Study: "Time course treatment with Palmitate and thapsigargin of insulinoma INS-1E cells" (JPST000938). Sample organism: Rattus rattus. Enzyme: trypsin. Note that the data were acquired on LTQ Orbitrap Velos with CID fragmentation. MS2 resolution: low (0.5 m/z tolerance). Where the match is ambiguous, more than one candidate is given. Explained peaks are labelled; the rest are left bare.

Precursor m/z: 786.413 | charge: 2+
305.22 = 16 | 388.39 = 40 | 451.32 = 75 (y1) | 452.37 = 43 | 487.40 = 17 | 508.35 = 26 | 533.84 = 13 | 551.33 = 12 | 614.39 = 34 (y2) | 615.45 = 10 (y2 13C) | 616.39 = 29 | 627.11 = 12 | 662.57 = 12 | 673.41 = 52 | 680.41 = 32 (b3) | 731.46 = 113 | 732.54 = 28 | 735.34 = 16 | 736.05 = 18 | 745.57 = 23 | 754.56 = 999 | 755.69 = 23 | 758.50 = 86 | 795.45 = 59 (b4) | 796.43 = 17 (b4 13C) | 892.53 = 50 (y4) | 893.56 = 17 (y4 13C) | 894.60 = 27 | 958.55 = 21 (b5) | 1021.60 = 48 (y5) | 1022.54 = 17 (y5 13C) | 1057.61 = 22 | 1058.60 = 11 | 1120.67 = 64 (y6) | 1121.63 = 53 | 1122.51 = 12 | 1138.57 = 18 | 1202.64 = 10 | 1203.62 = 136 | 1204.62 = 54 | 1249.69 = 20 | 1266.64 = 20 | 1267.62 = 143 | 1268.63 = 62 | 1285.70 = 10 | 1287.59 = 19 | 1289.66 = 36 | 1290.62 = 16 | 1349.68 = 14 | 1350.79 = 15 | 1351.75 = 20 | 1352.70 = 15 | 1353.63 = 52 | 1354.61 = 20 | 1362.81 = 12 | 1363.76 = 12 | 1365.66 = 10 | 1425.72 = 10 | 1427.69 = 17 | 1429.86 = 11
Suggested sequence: (itraq8)-M(ox)VEDYYK(itraq8)
Probability correct: 90%
Mods: an iTRAQ 8-plex tag on the N-terminus, oxidation on M1 and an iTRAQ 8-plex tag on K7 | Calculated mass: 1570.8163 Da | Stretches of unproven order: none